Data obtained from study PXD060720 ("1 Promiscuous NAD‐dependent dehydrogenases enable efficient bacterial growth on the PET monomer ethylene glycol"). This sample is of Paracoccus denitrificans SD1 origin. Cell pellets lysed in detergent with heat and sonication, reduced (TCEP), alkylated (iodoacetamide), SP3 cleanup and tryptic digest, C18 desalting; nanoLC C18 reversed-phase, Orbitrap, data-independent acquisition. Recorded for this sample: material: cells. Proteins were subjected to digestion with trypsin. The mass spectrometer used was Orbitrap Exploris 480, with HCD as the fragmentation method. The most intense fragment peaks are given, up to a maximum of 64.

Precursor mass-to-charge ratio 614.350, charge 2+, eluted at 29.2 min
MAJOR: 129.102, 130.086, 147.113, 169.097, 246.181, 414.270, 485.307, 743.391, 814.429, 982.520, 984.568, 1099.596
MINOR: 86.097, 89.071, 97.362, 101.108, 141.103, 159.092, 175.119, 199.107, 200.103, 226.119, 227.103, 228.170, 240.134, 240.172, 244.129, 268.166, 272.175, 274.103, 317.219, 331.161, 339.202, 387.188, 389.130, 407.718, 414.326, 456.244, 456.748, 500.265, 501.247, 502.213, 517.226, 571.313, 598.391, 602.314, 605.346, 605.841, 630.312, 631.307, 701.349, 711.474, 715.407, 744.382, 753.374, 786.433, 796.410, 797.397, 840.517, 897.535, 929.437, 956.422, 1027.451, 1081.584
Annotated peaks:
m/z 86.097: L/I immonium
m/z 101.108: a1
m/z 129.102: y1-H2O
m/z 130.086: y1-NH3
m/z 141.103: internal AP-CO
m/z 147.113: y1
m/z 169.097: internal AP
m/z 226.119: b2-H2O
m/z 227.103: b2-NH3
m/z 228.170: y2-H2O
m/z 240.134: internal APA
m/z 244.129: b2
m/z 246.181: y2
m/z 268.166: internal PAV
m/z 274.103: internal SGE
m/z 317.219: y3
m/z 331.161: b3
m/z 339.202: internal APAV
m/z 387.188: internal SGEL
m/z 389.130: internal DSGE
m/z 407.718: b8++
m/z 414.270: y4
m/z 456.244: b9++
m/z 456.748: b9++ isotope
m/z 485.307: y5
m/z 517.226: b5
m/z 598.391: y6
m/z 602.314: a6
m/z 605.346: precursor-H2O++
m/z 605.841: precursor-NH3++
m/z 630.312: b6
m/z 711.474: y7
m/z 743.391: b7
m/z 786.433: a8
m/z 797.397: b8-NH3
m/z 814.429: b8
m/z 840.517: y8
m/z 897.535: y9
m/z 982.520: b10
m/z 984.568: y10
m/z 1081.584: b11
m/z 1099.596: y11
Call: KDSGELIAPAVK, 0.99
Modifications: none | Elemental formula: C54H94N14O18 | Cleavages seen: 11 of 11 | Protein match: Co-chaperonin GroES (groES, Q9Z463) | Species: Paracoccus denitrificans